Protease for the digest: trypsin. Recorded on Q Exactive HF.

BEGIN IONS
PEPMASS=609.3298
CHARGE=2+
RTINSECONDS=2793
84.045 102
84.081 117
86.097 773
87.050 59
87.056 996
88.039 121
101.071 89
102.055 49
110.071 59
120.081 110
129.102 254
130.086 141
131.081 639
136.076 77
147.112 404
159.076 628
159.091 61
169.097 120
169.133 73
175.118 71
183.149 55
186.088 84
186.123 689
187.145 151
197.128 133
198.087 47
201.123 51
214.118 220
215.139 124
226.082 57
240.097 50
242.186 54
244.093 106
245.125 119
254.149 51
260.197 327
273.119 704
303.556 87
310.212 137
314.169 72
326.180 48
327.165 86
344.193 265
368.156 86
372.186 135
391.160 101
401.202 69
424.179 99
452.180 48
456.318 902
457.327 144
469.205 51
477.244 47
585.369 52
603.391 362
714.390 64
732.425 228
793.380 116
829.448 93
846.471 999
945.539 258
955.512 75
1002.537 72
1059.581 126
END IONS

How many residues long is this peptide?
It has 11 residues.

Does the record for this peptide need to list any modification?
No modifications to list.

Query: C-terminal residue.
Lysine, K.

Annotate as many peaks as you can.
147.112 = y1 +K, 260.197 = y2 +L, 456.318 = y4 +PV, 603.391 = y5 +F, 732.425 = y6 +E, 846.471 = y7 +N, 945.539 = y8 +V, 1059.581 = y9 +N, 159.076 = b2 +SA, 273.119 = b3 +N, 372.186 = b4 +V, 129.102 = y1-18, 130.086 = y1-17, 242.186 = y2-18, 829.448 = y7-17, 469.205 = b5-17, 131.081 = a2, 245.125 = a3, 344.193 = a4, 169.133 = int PV-28, 186.088 = int AN, 186.123 = int NV-28, 197.128 = int PV, 214.118 = int NV, 226.082 = int NE-18, 244.093 = int NE, 310.212 = int PVL, 391.160 = int NEF, 84.045 = imm. E-18, 84.081 = imm. K-17, 86.097 = imm. L/I, 87.056 = imm. N, 102.055 = imm. E, 120.081 = imm. F

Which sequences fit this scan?
SANVNEFPVLK [0.99]

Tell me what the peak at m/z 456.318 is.
The ion observed at m/z 456.318 is y4. It represents the last 4 residues (PVLK), charge 1+.

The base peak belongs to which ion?
You are looking at y7 at m/z 846.471, which corresponds to the last 7 residues (NEFPVLK), charge 1+.